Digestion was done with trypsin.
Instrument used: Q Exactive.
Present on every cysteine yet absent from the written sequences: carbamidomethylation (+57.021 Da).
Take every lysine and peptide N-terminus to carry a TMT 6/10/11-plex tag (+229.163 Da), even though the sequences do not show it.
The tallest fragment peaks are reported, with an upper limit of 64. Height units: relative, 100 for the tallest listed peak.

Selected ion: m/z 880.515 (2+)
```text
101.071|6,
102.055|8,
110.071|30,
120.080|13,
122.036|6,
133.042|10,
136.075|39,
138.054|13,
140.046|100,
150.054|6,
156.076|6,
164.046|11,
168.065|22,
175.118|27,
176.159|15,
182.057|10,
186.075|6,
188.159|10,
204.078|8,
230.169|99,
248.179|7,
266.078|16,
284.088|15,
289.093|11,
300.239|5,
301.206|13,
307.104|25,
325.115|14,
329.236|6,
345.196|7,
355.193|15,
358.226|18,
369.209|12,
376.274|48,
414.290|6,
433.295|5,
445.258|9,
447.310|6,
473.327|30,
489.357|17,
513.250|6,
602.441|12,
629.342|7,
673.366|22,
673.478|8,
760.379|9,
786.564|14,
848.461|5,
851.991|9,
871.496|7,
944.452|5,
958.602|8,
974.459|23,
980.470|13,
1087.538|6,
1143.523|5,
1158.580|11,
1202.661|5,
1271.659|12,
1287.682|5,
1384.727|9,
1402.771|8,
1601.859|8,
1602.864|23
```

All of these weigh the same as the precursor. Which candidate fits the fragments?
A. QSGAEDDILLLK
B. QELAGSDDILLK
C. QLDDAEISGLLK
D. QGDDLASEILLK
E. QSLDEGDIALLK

QSLDEGDIALLK, labeled E. Tally of matched b and y ions: 8 for A, 7 for B, 7 for C, 7 for D and 15 for E.

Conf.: 0.99
Peaks accounted for: 376.27 (y1), 489.36 (y2), 602.44 (y3), 673.48 (y4), 786.56 (y5), 958.60 (y7), 1202.66 (y9), 358.23 (b1), 445.26 (b2), 673.37 (b4), 974.46 (b7), 1087.54 (b8), 1158.58 (b9), 1271.66 (b10), 1384.73 (b11), 871.50 (precursor-H2O++), 101.07 (immonium Q), 102.06 (immonium E), 230.17 (tag ion)